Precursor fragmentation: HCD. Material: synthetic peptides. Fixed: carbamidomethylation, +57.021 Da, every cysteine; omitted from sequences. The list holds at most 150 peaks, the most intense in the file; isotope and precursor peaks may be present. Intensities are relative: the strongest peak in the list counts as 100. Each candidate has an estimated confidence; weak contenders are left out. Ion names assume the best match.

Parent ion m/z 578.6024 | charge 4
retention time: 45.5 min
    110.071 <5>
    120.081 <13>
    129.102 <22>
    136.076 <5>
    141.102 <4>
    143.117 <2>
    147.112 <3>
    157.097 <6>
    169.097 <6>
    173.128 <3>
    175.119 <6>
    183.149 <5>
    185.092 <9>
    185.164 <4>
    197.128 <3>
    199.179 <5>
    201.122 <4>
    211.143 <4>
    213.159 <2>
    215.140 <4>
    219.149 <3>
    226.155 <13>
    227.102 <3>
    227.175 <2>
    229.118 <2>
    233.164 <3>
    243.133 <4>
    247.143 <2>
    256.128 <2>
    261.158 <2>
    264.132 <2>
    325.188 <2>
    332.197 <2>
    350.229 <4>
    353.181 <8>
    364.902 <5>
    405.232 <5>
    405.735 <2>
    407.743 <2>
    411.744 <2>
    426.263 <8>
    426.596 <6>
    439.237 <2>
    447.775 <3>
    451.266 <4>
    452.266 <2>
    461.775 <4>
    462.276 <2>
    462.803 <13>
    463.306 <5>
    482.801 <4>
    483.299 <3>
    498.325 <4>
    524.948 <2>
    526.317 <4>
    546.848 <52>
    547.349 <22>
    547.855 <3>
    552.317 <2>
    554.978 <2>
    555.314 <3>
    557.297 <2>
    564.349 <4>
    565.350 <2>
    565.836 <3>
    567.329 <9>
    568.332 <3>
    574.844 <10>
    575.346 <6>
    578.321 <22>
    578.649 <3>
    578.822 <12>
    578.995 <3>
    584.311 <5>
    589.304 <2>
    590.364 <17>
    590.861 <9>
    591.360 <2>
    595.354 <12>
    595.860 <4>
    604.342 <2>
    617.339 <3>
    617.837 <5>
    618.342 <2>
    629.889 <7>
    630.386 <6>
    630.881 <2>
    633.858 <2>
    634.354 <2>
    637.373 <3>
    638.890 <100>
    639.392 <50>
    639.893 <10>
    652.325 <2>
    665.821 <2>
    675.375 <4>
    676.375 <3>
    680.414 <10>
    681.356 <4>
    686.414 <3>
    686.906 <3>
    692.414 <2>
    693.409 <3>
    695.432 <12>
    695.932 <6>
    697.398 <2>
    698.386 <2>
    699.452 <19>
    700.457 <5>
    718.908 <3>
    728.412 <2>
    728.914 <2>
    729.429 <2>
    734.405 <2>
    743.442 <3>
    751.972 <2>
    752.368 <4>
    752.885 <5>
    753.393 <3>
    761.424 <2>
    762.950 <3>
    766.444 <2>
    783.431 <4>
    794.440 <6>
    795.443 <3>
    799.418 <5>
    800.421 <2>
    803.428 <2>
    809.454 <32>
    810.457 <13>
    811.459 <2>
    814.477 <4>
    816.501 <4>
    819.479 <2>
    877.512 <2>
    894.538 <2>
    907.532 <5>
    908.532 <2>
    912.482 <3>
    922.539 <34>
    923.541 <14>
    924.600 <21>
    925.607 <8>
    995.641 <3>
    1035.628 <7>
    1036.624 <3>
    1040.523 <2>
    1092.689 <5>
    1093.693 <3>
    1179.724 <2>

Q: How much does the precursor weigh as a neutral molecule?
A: Mass (neutral) 2310.380 Da, computed as (m/z − 1.00728) × 4.

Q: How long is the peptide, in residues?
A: Residue count: 21.

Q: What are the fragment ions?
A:
ion	m/z
Imm-F	120.081
y1-H2O	129.102
int(PA-CO)	141.102
y1	147.112
int(PS-CO)	157.097
int(PA)	169.097
int(VT-CO)	173.128
int(LP-CO)	183.149
int(PS)	185.092
int(PV)	197.128
int(LL-CO)	199.179
int(VT)	201.122
int(LP)	211.143
int(LE-CO)	215.140
b2	226.155
int(LL)	227.175
int(FL-CO)	233.164
int(LE)	243.133
int(SPA)	256.128
int(FL)	261.158
b6-NH3++	332.197
y6++	350.229
int(PSPA)	353.181
y10+++	364.902
b7++	405.232
b7++ iso1	405.735
y12+++	426.263
y12+++ iso1	426.596
int(PPPF)	439.237
b8++	461.775
b8++ iso1	462.276
y8++	462.803
y8++ iso1	463.306
y9++	498.325
y10++	546.848
y10++ iso1	547.349
y10++ iso2	547.855
int(PPPFL)	552.317
b5	567.329
b5 iso1	568.332
int(PPFLE)	584.311
y11++	590.364
y11++ iso1	590.861
y11++ iso2	591.360
y12-H2O++	629.889
y12-H2O++ iso1	630.386
b18+++	637.373
y12++	638.890
y12++ iso1	639.392
y12++ iso2	639.893
b6	680.414
y13++	695.432
y13++ iso1	695.932
y6	699.452
y6 iso1	700.457
y14++	751.972
b7	809.454
b7 iso1	810.457
b7 iso2	811.459
y15++	816.501
b8	922.539
b8 iso1	923.541
y8	924.600
y8 iso1	925.607
y9	995.641
b9	1035.628
b9 iso1	1036.624
y10	1092.689
y10 iso1	1093.693
y11	1179.724

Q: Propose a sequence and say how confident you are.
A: KPPPFLELLPSPAPKPVTVRK
Est. probability: 99%

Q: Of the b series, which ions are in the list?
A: b2, b5, b6, b7, b8, b9 and b18.